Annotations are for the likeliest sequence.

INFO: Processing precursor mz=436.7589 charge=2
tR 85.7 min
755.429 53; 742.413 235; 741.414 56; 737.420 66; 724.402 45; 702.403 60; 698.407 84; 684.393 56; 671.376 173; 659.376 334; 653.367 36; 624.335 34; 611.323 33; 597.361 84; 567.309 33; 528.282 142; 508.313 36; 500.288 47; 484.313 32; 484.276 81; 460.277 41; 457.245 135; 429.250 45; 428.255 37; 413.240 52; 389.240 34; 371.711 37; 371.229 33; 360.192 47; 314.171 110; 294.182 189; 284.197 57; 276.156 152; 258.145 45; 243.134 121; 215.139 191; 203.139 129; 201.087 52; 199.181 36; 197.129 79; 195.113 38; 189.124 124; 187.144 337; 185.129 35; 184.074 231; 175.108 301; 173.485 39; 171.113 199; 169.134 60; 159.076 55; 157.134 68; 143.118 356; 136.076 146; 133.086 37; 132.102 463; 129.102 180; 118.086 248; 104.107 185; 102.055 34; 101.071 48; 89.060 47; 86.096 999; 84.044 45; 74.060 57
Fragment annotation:
y1 118.09
y2 175.11
y3 276.16
y4 389.24
y5 460.28
y7 702.40
b2 171.11
b3 284.20
b4 413.24
b5 484.28
b6 597.36
b7 698.41
b8 755.43
y3-H2O 258.15
y4-H2O 371.23
y7-H2O 684.39
b8-H2O 737.42
a2 143.12
int(LEA) 314.17
immonium T 74.06
immonium E-H2O 84.04
immonium L/I 86.10
immonium E 102.06
Best candidate: AVLEALTGV - 99%
Monoisotopic mass: 871.5015 Da | Mass error: +2.0 ppm | Share of listed intensity explained: 42% | Cleavages seen: 7 of 8 | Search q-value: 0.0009 | Source protein: Importin-4 (IPO4, Q8TEX9) | Protein positions: 770-778 | Species: Homo sapiens | Precursor neutral mass: 871.503 Da | Residues whose order the peaks leave open: A1-V2

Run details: In terms of species, the sample is from Homo sapiens. Sample conditions: run type: fraction series; strain: SK-N-MC expressing HLA-A*02:01; material: cells; health: Ewing sarcoma; treatment: interferon gamma; dose: 100 IU/mL; time: 24 h; extract: HLA class I peptides (bb7.2 immunoprecipitation); fraction: 5. Enzyme field: none; sample not digested. Acquisition: HCD on Orbitrap Fusion.